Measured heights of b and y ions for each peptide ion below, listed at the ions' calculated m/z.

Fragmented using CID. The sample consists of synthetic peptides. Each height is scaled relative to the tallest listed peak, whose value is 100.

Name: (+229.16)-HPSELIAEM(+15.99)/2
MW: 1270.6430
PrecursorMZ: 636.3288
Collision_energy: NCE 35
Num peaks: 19
295.096 12 y2
340.682 4 b4++
366.133 28 y3
367.229 14 b1
397.224 17 b5++
453.766 23 b6++
479.217 12 y4
489.285 36 b7++
551.314 4 b3
553.806 99 b8++
592.301 8 y5
680.357 9 b4
721.344 4 y6
793.441 26 b5
808.376 3 y7
905.428 17 y8
906.525 100 b6
977.562 47 b7
1106.604 29 b8

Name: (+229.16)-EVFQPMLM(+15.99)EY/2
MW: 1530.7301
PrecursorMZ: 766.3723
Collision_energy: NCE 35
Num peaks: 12
311.124 3 y2
359.213 2 b1
458.281 19 b2
571.243 10 y4
605.350 12 b3
702.284 2 y5
733.408 100 b4
799.336 66 y6
927.395 8 y7
961.501 13 b6
1074.586 32 b7
1221.621 12 b8

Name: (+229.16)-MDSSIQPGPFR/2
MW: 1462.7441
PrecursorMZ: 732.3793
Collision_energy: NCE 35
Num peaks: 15
361.211 13 b1
419.240 2 y3
476.262 84 y4
563.270 10 b3
573.314 47 y5
650.302 24 b4
701.373 11 y6
763.386 25 b5
814.457 8 y7
891.444 100 b6
901.489 14 y8
988.521 99 y9
1045.519 11 b8
1103.548 27 y10
1289.640 7 b10

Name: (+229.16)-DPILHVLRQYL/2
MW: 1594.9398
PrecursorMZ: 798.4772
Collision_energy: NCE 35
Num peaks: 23
345.197 53 b1
403.242 7 b5++
442.250 2 b2
452.776 6 b6++
509.318 2 b7++
521.314 2 y8++
555.334 10 b3
579.325 18 y4
587.369 20 b8++
626.382 10 y10++
651.398 12 b9++
668.418 23 b4
692.409 11 y5
732.930 38 b10++
791.477 8 y6
805.477 7 b5
904.545 10 b6
928.536 25 y7
1017.629 5 b7
1041.620 12 y8
1154.704 2 y9
1173.731 1 b8
1251.757 100 y10

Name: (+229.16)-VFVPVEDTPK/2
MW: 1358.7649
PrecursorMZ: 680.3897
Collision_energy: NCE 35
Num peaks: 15
244.166 34 y2
329.239 16 b1
345.213 23 y3
442.740 4 y8++
460.240 15 y4
476.307 25 b2
575.375 100 b3
589.283 6 y5
771.497 29 b5
785.404 23 y7
884.472 7 y8
900.539 40 b6
1015.566 72 b7
1031.541 24 y9
1116.614 81 b8

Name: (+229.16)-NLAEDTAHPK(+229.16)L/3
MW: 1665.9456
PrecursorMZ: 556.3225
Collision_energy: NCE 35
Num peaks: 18
293.710 3 y3++
344.213 1 b1
362.239 9 y4++
448.282 21 y6++
457.297 2 b2
489.360 4 y2
505.795 7 y7++
528.334 6 b3
541.277 28 b8++
586.413 100 y3
589.804 1 b9++
657.377 7 b4
662.377 1 y10++
723.471 5 y4
772.404 22 b5
873.452 5 b6
944.489 35 b7
1081.548 2 b8

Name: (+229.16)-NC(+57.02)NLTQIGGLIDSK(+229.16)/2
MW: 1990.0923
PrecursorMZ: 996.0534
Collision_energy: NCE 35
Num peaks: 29
344.213 5 b1
376.276 32 y1
459.777 3 y7++
463.308 96 y2
504.244 4 b2
578.335 24 y3
618.287 29 b3
687.414 4 y11++
691.419 23 y4
731.371 24 b4
744.435 4 y12++
804.503 16 y5
832.418 35 b5
861.524 21 y6
918.546 100 y7
960.477 59 b6
1031.630 29 y8
1073.561 59 b7
1130.583 18 b8
1159.688 19 y9
1187.604 9 b9
1260.736 28 y10
1300.688 17 b10
1373.820 10 y11
1413.772 13 b11
1487.863 8 y12
1528.799 49 b12
1615.831 12 b13
1647.894 3 y13

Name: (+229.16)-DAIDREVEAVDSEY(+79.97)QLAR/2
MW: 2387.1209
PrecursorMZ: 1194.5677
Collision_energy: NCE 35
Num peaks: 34
345.197 4 b1
359.240 2 y3
416.234 3 b2
487.299 1 y4
529.318 4 b3
644.345 43 b4
730.328 6 y5
765.386 5 b12++
794.848 1 y13++
800.446 5 b5
859.371 1 y6
872.899 3 y14++
929.489 11 b6
930.412 7 y15++
946.403 100 y7
951.422 4 b14++
986.954 2 y16++
1015.451 3 b15++
1022.473 62 y17++
1028.557 9 b7
1061.430 15 y8
1071.993 2 b16++
1107.512 12 b17++
1157.600 25 b8
1160.498 10 y9
1228.637 6 b9
1231.535 17 y10
1327.706 11 b10
1360.578 6 y11
1442.732 89 b11
1459.646 7 y12
1529.765 1 b12
1658.807 6 b13
1744.790 17 y14

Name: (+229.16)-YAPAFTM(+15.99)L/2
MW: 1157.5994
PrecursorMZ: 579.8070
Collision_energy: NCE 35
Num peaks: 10
279.137 32 y2
380.185 55 y3
464.271 41 b2
527.253 23 y4
561.323 23 b3
632.361 41 b4
695.343 36 y6
779.429 100 b5
880.477 77 b6
1027.512 5 b7

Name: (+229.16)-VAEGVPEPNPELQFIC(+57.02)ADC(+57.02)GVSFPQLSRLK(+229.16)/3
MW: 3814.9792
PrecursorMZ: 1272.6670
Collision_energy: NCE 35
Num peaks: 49
376.276 2 y1
400.276 5 b2
489.360 2 y2
529.318 16 b3
535.848 9 y7++
586.340 36 b4
609.382 2 y8++
645.461 3 y3
652.898 8 y9++
685.408 71 b5
702.432 2 y10++
732.493 7 y4
782.461 2 b6
810.958 54 y12++
845.577 4 y5
903.990 5 y14++
911.504 34 b7
973.636 2 y6
984.006 14 y15++
1008.556 1 b8
1040.548 4 y16++
1070.688 47 y7
1114.082 12 y17++
1122.599 25 b9
1217.757 10 y8
1219.652 4 b10
1234.653 11 y19++
1304.789 25 y9
1347.701 27 y21++
1348.695 31 b11
1403.857 3 y10
1404.722 4 y22++
1453.249 53 y23++
1460.879 8 y11
1461.779 13 b12
1566.296 100 y25++
1589.837 6 b13
1615.831 4 y26++
1620.909 19 y12
1644.341 13 y27++
1664.321 2 b28++
1708.863 4 y28++
1720.863 4 b29++
1735.936 8 y13
1736.906 12 b14
1744.381 8 y29++
1806.973 6 y14
1849.990 6 b15
1967.004 13 y15